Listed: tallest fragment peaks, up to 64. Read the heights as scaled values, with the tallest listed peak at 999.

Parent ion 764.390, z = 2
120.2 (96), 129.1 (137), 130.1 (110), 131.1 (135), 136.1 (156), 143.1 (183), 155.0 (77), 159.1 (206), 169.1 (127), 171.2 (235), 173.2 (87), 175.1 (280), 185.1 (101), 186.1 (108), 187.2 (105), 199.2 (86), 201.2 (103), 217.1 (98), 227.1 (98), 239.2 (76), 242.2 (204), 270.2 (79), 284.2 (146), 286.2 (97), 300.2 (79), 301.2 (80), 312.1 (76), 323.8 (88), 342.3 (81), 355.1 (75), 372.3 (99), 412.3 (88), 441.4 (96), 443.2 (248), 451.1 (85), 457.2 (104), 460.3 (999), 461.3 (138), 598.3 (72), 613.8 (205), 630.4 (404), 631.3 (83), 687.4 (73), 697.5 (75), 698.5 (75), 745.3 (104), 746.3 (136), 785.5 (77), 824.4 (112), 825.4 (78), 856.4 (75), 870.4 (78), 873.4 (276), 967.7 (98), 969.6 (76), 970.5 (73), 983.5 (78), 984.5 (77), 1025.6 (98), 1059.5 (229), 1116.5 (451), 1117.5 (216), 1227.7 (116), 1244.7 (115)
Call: GLIQGWQDGIPGMR (99%)
Molecular formula: C67H106N20O19S | Share of listed intensity explained: 50% | Bond coverage: 9 of 13 | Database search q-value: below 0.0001 | Species: Mycolicibacterium smegmatis | Observed mass: 1526.765 Da | Residues whose order the peaks leave open: G1-L2, G9-I10, P11-M13
What each peak is:
120.2 96 ?
129.1 137 ?
130.1 110 ?
131.1 135 ?
136.1 156 ?
143.1 183 a2
155.0 77 ?
159.1 206 imm W
169.1 127 ?
171.2 235 b2
173.2 87 ?
175.1 280 y1
185.1 101 ?
186.1 108 ?
187.2 105 ?
199.2 86 ?
201.2 103 ?
217.1 98 ?
227.1 98 ?
239.2 76 ?
242.2 204 ?
270.2 79 ?
284.2 146 b3
286.2 97 ?
300.2 79 ?
301.2 80 ?
312.1 76 ?
323.8 88 ?
342.3 81 ?
355.1 75 ?
372.3 99 ?
412.3 88 b4
441.4 96 ?
443.2 248 y4-NH3
451.1 85 ?
457.2 104 ?
460.3 999 y4
461.3 138 y4 iso1
598.3 72 ?
613.8 205 ?
630.4 404 y6
631.3 83 y6 iso1
687.4 73 ?
697.5 75 ?
698.5 75 ?
745.3 104 y7
746.3 136 ?
785.5 77 ?
824.4 112 ?
825.4 78 ?
856.4 75 y8-NH3
870.4 78 a8
873.4 276 y8
967.7 98 ?
969.6 76 ?
970.5 73 ?
983.5 78 ?
984.5 77 ?
1025.6 98 ?
1059.5 229 y9
1116.5 451 y10
1117.5 216 y10 iso1
1227.7 116 ?
1244.7 115 y11

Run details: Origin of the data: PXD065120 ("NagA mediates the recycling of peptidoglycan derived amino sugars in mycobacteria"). Taxonomy: Mycolicibacterium smegmatis. Conditions of this sample: material: whole cells; medium: Middlebrook 7H9; time: mid-exponential phase (OD600 0.8); genotype: wild type. The protein sample was treated with trypsin for digestion. Data acquired on Orbitrap Fusion. Fragment tolerance: 0.5 m/z.